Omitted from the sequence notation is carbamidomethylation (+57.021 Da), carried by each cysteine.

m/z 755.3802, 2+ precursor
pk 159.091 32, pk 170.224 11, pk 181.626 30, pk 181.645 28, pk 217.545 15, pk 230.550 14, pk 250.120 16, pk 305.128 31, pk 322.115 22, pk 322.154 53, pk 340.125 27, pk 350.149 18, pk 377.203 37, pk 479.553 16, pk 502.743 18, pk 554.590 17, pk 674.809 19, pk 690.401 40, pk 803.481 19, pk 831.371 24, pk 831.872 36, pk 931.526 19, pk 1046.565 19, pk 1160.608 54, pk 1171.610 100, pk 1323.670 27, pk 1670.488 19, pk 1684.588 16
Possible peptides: {"WYNDQISLITEK": "very strong"}
PTMs: none
Elemental formula: C69H104N16O22
Calculated mass: 1508.7511 Da
Matched intensity: 38%
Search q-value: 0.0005
From protein: Ino eighty subunit 5 (IES5, P40060)
Residues: 81-92
Species: Saccharomyces cerevisiae
Order taken from the database: D4-Q5, S7-I9, T10-K12
Ion assignments:
pk 159.091 32 = Imm-W, pk 170.224 11 = unknown, pk 181.626 30 = unknown, pk 181.645 28 = unknown, pk 217.545 15 = unknown, pk 230.550 14 = unknown, pk 250.120 16 = unknown, pk 305.128 31 = unknown, pk 322.115 22 = unknown, pk 322.154 53 = a_2, pk 340.125 27 = unknown, pk 350.149 18 = b_2, pk 377.203 37 = y_3, pk 479.553 16 = unknown, pk 502.743 18 = unknown, pk 554.590 17 = unknown, pk 674.809 19 = unknown, pk 690.401 40 = y_6, pk 803.481 19 = y_7, pk 831.371 24 = unknown, pk 831.872 36 = unknown, pk 931.526 19 = unknown, pk 1046.565 19 = y_9, pk 1160.608 54 = y_10, pk 1171.610 100 = unknown, pk 1323.670 27 = y_11, pk 1670.488 19 = unknown, pk 1684.588 16 = unknown

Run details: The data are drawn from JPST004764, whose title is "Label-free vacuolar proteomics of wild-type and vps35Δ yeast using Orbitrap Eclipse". The sample analysed here came from Saccharomyces cerevisiae. The study asks which proteins, especially retromer cargoes, accumulate in the vacuole when the retromer subunit Vps35 is missing. Vacuoles were isolated from wild-type and vps35 deletion budding yeast grown to stationary phase and compared by label-free proteomics. Conditions of this sample: strain: BY4741; material: isolated vacuoles; genotype: wild type; time: stationary phase. Digestion of the proteins employed trypsin. Setup: Orbitrap Eclipse, HCD.